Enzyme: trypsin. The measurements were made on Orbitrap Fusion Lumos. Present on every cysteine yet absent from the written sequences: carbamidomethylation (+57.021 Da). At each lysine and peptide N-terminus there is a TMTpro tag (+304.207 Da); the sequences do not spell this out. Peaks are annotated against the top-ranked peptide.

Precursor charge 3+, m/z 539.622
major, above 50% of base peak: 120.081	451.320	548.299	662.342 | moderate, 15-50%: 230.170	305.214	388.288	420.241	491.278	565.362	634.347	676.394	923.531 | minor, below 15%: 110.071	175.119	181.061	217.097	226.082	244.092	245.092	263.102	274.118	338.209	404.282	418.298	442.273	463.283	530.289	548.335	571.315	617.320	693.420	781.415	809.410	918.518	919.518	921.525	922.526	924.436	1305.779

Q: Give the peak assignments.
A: F immonium = 120.081, internal DQ = 244.092, internal FD = 263.102, cleaved tag = 305.214, b1 = 420.241, y1 = 451.320, a2 = 463.283, b2 = 491.278, b3-H2O = 530.289, b3 = 548.299, y2-NH3 = 548.335, y2 = 565.362, a4 = 634.347, b4 = 662.342, y3-NH3 = 676.394, y3 = 693.420, a5 = 781.415, b5 = 809.410, b6 = 924.436

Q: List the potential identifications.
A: DAGNFDQNK
ID confidence: 0.99
Could also be: n/a

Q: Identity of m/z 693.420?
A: That's y3 at m/z 693.420, in other words the last 3 residues (QNK), charge 1+.